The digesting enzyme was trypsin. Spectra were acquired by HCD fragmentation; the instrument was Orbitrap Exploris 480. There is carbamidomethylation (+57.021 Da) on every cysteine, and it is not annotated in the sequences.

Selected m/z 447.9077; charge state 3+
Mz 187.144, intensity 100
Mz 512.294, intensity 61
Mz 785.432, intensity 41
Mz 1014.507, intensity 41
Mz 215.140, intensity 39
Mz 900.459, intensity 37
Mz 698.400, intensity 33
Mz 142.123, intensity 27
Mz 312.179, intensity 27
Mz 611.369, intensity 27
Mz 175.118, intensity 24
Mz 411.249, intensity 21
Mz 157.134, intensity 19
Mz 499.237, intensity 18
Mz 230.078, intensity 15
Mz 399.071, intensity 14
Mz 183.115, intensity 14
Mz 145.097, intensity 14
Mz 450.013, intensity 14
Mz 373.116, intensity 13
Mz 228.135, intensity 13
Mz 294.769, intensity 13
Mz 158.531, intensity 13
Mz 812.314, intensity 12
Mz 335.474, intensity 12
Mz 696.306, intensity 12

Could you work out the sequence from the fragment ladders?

The 3+ precursor at m/z 447.9077 corresponds to a neutral mass of 1340.701 Da.

Reading the y ions from the C-terminus, with water plus a proton (19.018) as the start:
y1 175.118: +156.100 = R
y2 312.179: +137.061 = H
y3 411.249: +99.070 = V
y4 512.294: +101.045 = T
y5 611.369: +99.075 = V
y6 698.400: +87.031 = S
y7 785.432: +87.032 = S
y8 900.459: +115.027 = D
y9 1014.507: +114.048 = N
Gap between the last y ion and the whole peptide (MH+): 327.20 = an unassigned stretch

Putting the steps together: [327.20 Da]NDSSVTVHR. This is not a full sequence.

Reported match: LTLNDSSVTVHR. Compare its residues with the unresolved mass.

LTL weighs 327.216, for the gap of 327.20.
Peptide mass: 1340.705 Da (calculated).

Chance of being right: 99%
Marked peaks: 175.118 -> y1 +R | 312.179 -> y2 +H | 411.249 -> y3 +V | 512.294 -> y4 +T | 611.369 -> y5 +V | 698.400 -> y6 +S | 785.432 -> y7 +S | 900.459 -> y8 +D | 1014.507 -> y9 +N | 215.140 -> b2 +LT | 499.237 -> y9-NH3 2+ | 187.144 -> a2 | 228.135 -> int LN | 230.078 -> int ND